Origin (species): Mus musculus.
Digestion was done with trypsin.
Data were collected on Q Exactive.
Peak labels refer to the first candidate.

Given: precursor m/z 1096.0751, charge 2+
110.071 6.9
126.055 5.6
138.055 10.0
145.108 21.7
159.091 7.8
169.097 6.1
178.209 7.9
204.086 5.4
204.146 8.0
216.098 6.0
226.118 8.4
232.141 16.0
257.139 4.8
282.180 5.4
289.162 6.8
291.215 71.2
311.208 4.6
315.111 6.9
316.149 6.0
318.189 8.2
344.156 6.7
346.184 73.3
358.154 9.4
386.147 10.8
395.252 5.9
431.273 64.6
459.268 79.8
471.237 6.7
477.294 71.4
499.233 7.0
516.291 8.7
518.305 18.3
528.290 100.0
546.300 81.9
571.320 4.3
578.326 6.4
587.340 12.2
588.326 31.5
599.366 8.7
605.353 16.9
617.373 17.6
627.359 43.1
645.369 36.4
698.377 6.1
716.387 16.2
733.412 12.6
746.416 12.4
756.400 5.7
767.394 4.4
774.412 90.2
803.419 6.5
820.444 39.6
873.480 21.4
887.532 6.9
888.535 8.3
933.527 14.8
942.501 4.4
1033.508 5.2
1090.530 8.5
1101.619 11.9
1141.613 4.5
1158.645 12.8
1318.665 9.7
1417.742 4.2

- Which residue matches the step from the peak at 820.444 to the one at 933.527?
  Gap 113.083: leucine or isoleucine (L/I), residue mass 113.084.

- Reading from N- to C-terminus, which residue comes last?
  That is lysine (K).

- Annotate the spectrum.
  - tag ion, 145.108
- imm(W), 159.091
- internal-PA, 169.097
- a1, 204.146
- internal-SQ, 216.098
- internal-GPA, 226.118
- b1, 232.141
- internal-PAL, 282.180
- b2, 289.162
- y1, 291.215
- internal-C(+57.02)GP, 315.111
- internal-SVE, 316.149
- a3, 318.189
- internal-SQQ, 344.156
- b3, 346.184
- internal-C(+57.02)GPA, 386.147
- a4, 431.273
- b4, 459.268
- y2, 477.294
- a5, 518.305
- b5-H2O, 528.290
- b5, 546.300
- y3-H2O, 587.340
- y3-NH3, 588.326
- y3, 605.353
- a6, 617.373
- b6-H2O, 627.359
- b6, 645.369
- y4-NH3, 716.387
- y4, 733.412
- a7, 746.416
- b7-H2O, 756.400
- b7, 774.412
- y5-NH3, 803.419
- y5, 820.444
- b8, 873.480
- y6, 933.527
- b9, 1033.508
- b10, 1090.530
- y8, 1101.619
- y9-NH3, 1141.613
- y9, 1158.645
- y10, 1318.665
- y11, 1417.742

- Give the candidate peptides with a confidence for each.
  - (+144.10)-SGGLSVEVC(+57.02)GPALSQQWK(+144.10): high

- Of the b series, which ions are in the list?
  b1, b2, b3, b4, b5, b6, b7, b8, b9 and b10.

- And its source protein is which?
  Polypeptide N-acetylgalactosaminyltransferase 2 (Galnt2, Q6PB93), residues 546 to 563.

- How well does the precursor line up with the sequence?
  Calc. m/z 1096.0746, error +0.4 ppm.

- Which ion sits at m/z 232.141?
  m/z 232.141 represents b1, namely the first residue (S), charge 1+.